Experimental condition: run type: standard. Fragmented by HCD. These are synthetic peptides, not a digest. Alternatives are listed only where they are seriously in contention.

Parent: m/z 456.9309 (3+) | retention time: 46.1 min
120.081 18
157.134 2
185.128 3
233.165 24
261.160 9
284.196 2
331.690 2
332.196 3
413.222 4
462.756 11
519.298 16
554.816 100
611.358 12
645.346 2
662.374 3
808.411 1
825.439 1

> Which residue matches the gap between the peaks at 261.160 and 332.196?
Observed difference: 71.036. Matching residue: alanine (A). Residue mass: 71.037.

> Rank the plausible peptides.
FLAIVYPFRSR - high, 99%

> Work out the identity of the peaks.
554.82 = y9++ | 233.17 = a2 | 120.08 = Imm-F | 519.30 = y8++ | 611.36 = y10++ | 462.76 = y7++ | 261.16 = b2 | 413.22 = y6++ | 332.20 = b3 | 662.37 = y5 | 185.13 = internal LA | 645.35 = y5-NH3 | 331.69 = y5++ | 284.20 = internal AIV | 157.13 = internal LA-CO | 825.44 = y6 | 808.41 = y6-NH3